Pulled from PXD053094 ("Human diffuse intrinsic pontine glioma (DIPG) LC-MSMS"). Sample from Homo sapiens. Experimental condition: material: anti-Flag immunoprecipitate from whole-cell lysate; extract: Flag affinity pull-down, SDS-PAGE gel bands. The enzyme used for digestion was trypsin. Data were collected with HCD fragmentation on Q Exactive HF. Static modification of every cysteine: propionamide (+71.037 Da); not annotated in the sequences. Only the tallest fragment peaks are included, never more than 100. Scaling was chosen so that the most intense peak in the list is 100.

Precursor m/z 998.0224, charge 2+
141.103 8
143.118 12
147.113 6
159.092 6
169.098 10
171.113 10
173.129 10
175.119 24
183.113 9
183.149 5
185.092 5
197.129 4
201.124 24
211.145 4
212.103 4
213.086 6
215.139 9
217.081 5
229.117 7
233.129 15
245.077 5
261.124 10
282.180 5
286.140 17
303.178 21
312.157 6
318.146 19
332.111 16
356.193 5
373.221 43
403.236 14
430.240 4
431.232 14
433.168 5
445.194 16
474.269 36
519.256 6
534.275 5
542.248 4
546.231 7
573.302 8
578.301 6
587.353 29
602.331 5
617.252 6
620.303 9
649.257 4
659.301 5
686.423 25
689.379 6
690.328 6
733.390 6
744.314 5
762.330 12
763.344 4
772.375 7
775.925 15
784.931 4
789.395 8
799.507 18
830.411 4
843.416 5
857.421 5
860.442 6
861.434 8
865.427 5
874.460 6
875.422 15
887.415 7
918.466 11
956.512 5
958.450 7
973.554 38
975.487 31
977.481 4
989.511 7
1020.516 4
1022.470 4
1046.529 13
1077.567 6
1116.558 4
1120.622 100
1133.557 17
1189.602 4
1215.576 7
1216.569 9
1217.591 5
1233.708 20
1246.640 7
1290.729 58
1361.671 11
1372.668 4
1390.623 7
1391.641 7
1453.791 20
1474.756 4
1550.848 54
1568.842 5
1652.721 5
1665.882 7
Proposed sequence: LSEDPYGIFCLVLTPTR (high)
Formula: C91H143N21O27S | Theoretical neutral mass: 1994.0183 Da | Error: +6.0 ppm | Explained intensity: 63% | Cleavages seen: 14 of 16 | Protein: Probable ATP-dependent RNA helicase DDX49 (DDX49, Q9Y6V7) | Protein positions: 64-80 | Species: Homo sapiens | Neutral mass: 1994.030 Da | Order taken from the database: L1-S2, P15-T16
Interpreted peaks: {"y9": 1120.622, "y11": 1290.729, "y13": 1550.848, "y3": 373.221, "y8": 973.554, "y4": 474.269, "y5": 587.353, "y6": 686.423, "y1": 175.119, "b2": 201.124, "y12": 1453.791, "y10": 1233.708, "internal PYG": 318.146, "y7": 799.507, "b4": 445.194, "internal SED": 332.111, "b8": 875.422, "internal PY-CO": 233.129, "y13^2+": 775.925, "internal PYGI": 431.232, "b7": 762.330, "internal GI-CO": 143.118, "internal GI": 171.113, "a2": 173.129, "internal PY": 261.124, "b2-H2O": 183.113, "internal LT": 215.139, "y14": 1665.882, "parent-NH3^2+": 989.511, "b3-H2O": 312.157, "internal DP": 213.086, "internal PYGIF": 578.301, "internal SE": 217.081, "internal ED": 245.077, "y3-NH3": 356.193, "internal DP-CO": 185.092, "internal FCLV": 534.275, "b5": 542.248, "internal LT-H2O": 197.129}